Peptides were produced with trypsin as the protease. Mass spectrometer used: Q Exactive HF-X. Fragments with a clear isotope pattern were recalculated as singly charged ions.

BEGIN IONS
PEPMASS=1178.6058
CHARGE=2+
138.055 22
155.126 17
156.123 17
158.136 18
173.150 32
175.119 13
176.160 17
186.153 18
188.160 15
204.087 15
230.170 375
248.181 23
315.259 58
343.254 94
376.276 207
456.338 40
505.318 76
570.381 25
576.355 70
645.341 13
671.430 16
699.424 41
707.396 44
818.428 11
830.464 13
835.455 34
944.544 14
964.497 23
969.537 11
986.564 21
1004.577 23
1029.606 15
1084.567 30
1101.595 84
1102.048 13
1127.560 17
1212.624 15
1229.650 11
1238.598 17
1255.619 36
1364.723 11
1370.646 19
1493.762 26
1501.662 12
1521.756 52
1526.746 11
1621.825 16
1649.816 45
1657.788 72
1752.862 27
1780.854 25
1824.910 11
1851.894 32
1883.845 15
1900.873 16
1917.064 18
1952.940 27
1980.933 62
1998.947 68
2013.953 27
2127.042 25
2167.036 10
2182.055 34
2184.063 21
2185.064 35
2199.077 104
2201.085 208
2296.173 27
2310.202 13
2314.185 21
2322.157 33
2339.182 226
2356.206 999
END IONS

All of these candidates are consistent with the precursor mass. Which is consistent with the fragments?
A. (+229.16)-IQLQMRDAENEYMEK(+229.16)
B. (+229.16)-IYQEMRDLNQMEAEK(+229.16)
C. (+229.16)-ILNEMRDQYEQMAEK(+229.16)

C
Looking at matched b and y ions, we get 6 for A, 9 for B and 26 for C.

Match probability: 0.99
Matched peaks:
m/z 230.170: whole tag
m/z 315.259: a1
m/z 343.254: b1
m/z 376.276: y1
m/z 456.338: b2
m/z 505.318: y2
m/z 570.381: b3
m/z 576.355: y3
m/z 671.430: a4
m/z 699.424: b4
m/z 707.396: y4
m/z 818.428: y5-NH3
m/z 830.464: b5
m/z 835.455: y5
m/z 964.497: y6
m/z 969.537: b6-NH3
m/z 986.564: b6
m/z 1084.567: b7-NH3
m/z 1101.595: b7
m/z 1127.560: y7
m/z 1212.624: b8-NH3
m/z 1229.650: b8
m/z 1238.598: y8-NH3
m/z 1255.619: y8
m/z 1370.646: y9
m/z 1493.762: a10
m/z 1521.756: b10
m/z 1526.746: y10
m/z 1621.825: a11
m/z 1649.816: b11
m/z 1657.788: y11
m/z 1752.862: a12
m/z 1780.854: b12
m/z 1851.894: b13
m/z 1883.845: y13-NH3
m/z 1900.873: y13
m/z 1952.940: a14
m/z 1980.933: b14
m/z 2013.953: y14
m/z 2356.206: precursor